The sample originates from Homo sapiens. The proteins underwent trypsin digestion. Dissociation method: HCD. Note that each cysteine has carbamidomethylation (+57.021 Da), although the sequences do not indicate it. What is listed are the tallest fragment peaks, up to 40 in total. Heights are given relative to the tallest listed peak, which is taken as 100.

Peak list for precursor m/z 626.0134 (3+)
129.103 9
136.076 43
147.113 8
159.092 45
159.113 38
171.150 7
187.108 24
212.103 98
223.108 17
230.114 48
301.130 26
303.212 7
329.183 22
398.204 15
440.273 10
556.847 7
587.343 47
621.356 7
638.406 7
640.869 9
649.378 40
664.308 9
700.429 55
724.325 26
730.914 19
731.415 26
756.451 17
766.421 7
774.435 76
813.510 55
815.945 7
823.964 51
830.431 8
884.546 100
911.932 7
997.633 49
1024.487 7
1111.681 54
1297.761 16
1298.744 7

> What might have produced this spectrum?
(carb)-SVVSYWNLALIFHRK
Probability correct: 0.99

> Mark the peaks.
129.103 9 y1-H2O+
136.076 43 imm. Y
147.113 8 y1+
159.092 45 imm. W
159.113 38 int VS-CO
171.150 7 unknown
187.108 24 int VS
212.103 98 b2-H2O+
223.108 17 unknown
230.114 48 b2+
301.130 26 int WN
303.212 7 y2+
329.183 22 b3+
398.204 15 b4-H2O+
440.273 10 y3+
556.847 7 unknown
587.343 47 y4+
621.356 7 unknown
638.406 7 unknown
640.869 9 y10-NH3++
649.378 40 y10++
664.308 9 unknown
700.429 55 y5+
724.325 26 unknown
730.914 19 y11++
731.415 26 y11++ isotope
756.451 17 unknown
766.421 7 unknown
774.435 76 y12++
813.510 55 y6+
815.945 7 unknown
823.964 51 y13++
830.431 8 unknown
884.546 100 y7+
911.932 7 unknown
997.633 49 y8+
1024.487 7 unknown
1111.681 54 y9+
1297.761 16 y10+
1298.744 7 unknown

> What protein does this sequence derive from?
RANBP2-like and GRIP domain-containing protein 1 (RGPD1, P0DJD0), residues 667 to 681; the same sequence is also encoded elsewhere (other genes: 6).

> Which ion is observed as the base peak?
You are looking at y7+ at m/z 884.546, which corresponds to the last 7 residues (ALIFHRK), charge 1+.

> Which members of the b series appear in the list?
b2 and b3.

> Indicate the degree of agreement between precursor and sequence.
Error in ppm: +1.5 (calculated m/z 626.0125).